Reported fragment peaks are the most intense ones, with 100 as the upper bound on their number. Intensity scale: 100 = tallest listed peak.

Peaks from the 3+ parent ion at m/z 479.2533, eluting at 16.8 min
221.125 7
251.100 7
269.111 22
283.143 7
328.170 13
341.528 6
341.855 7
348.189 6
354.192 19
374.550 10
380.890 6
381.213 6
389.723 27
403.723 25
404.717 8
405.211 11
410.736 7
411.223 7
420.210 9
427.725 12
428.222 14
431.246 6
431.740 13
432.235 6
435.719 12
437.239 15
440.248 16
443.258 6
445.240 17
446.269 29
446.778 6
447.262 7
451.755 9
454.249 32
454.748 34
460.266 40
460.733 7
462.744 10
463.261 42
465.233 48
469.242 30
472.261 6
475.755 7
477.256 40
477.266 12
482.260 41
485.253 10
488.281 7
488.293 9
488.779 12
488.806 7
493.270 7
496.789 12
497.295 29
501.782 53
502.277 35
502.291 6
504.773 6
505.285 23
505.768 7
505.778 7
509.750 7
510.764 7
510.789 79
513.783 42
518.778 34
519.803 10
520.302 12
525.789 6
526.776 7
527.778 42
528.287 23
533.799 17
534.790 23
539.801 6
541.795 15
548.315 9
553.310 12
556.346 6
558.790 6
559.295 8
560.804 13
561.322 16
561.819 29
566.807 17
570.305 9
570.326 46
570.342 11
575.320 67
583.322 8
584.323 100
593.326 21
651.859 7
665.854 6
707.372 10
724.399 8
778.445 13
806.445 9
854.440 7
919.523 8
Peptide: RGNHKNVLTFYS [99%]
Precursor mass error: +0.9 ppm | Bond coverage: 9 of 11 | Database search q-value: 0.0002 | Protein: Solute carrier family 12 member 1 (Slc12a1, P55014) | Protein positions: 1084-1095 | Observed mass: 1434.738 Da
Fragment assignments: y2-H2O at 251.100, y2 at 269.111, b3 at 328.170, b6(2+) at 354.192, b7(2+) at 403.723, a4 at 437.239, b8-NH3(2+) at 451.755, b8(2+) at 460.266, b4 at 465.233, y8-H2O(2+) at 477.256, b9-H2O(2+) at 501.782, b9-NH3(2+) at 502.277, b9(2+) at 510.789, b5-H2O at 575.320, b10(2+) at 584.323, b5 at 593.326, b11(2+) at 665.854, b6 at 707.372, a7 at 778.445, b7 at 806.445, b8 at 919.523

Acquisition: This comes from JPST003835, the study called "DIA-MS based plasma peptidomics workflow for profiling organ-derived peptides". The sample material stems from Mus musculus. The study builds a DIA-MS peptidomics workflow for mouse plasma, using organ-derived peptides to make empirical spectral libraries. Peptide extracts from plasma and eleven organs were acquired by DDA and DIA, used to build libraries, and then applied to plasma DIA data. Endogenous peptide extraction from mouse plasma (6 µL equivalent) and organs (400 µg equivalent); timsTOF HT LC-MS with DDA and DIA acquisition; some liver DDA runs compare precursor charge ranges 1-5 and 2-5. Sample conditions: material: kidney; extract: endogenous peptide extract. Digestion protocol: none (no protease). Spectra from timsTOF HT.